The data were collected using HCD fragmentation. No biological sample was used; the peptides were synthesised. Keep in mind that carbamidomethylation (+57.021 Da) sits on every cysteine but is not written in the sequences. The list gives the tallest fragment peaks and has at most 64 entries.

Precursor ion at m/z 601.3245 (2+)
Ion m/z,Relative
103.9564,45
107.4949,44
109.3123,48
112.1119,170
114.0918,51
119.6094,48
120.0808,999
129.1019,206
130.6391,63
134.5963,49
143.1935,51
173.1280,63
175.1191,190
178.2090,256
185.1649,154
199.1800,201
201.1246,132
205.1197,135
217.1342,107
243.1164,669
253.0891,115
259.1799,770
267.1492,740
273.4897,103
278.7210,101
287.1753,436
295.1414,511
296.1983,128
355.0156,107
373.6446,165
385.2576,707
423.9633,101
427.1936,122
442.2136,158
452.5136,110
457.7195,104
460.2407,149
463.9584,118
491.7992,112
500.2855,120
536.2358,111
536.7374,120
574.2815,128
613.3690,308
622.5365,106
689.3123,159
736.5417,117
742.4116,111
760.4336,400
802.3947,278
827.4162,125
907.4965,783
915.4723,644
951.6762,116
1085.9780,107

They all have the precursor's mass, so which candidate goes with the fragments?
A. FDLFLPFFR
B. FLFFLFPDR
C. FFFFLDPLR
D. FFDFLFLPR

C: FFFFLDPLR. Matching b and y ions: 1 for A, 1 for B, 8 for C and 4 for D.

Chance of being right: 99%
Annotated peaks:
- y1 +R, 175.1191
- y3 +PL, 385.2576
- y4 +D, 500.2855
- y5 +L, 613.3690
- y6 +F, 760.4336
- y7 +F, 907.4965
- b2 +FF, 295.1414
- b3 +F, 442.2136
- y6-H2O, 742.4116
- a2, 267.1492
- F immonium, 120.0808